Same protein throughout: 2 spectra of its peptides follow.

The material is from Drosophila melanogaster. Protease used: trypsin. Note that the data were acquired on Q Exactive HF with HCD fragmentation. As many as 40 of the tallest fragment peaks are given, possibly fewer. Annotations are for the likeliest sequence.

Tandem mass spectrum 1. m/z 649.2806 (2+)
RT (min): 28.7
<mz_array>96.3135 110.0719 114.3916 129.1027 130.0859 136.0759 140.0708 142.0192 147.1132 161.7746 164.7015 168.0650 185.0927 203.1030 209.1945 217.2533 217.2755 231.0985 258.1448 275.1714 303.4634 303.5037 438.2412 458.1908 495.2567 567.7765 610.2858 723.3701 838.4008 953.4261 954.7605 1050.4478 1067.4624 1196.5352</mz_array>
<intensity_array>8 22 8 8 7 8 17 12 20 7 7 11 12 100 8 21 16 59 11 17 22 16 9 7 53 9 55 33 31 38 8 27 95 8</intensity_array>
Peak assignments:
y1 +K	147.1132
y2 +Q	275.1714
y3 +Y	438.2412
y4 +G	495.2567
y5 +D	610.2858
y6 +I	723.3701
y7 +D	838.4008
y8 +D	953.4261
y9 +N	1067.4624
b2 +TE	231.0985
y1-H2O	129.1027
y1-NH3	130.0859
y2-NH3	258.1448
y9-NH3	1050.4478
a2	203.1030
int(NDDI)	458.1908
immonium Y	136.0759
Match: TENDDIDGYQK (0.99)

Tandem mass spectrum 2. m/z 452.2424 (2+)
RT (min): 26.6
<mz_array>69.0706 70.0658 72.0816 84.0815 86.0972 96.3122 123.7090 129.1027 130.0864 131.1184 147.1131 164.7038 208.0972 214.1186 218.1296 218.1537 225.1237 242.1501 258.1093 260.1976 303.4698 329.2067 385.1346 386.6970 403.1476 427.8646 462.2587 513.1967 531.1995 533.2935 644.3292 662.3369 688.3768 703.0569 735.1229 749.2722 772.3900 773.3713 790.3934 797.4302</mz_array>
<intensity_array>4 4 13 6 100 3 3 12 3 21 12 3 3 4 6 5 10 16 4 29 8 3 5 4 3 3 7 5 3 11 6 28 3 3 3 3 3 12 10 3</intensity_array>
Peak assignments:
y1 +K	147.1131
y2 +L	260.1976
y4 +SD	462.2587
y5 +A	533.2935
y6 +E	662.3369
y7 +Q	790.3934
b2 +IQ	242.1501
y1-H2O	129.1027
y1-NH3	130.0864
y6-H2O	644.3292
y7-H2O	772.3900
y7-NH3	773.3713
y7-H2O 2+	386.6970
b2-NH3	225.1237
int(QE)	258.1093
int(EASD)	403.1476
immonium K-NH3	84.0815
immonium L/I	86.0972
Match: IQEASDLK (0.99)

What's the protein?
Eukaryotic translation initiation factor 3 subunit J (eIF3j, Q7K550).

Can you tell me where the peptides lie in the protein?
IQEASDLK (103-110), TENDDIDGYQK (213-223).

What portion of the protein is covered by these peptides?
19 of the 236 residues, or 8%.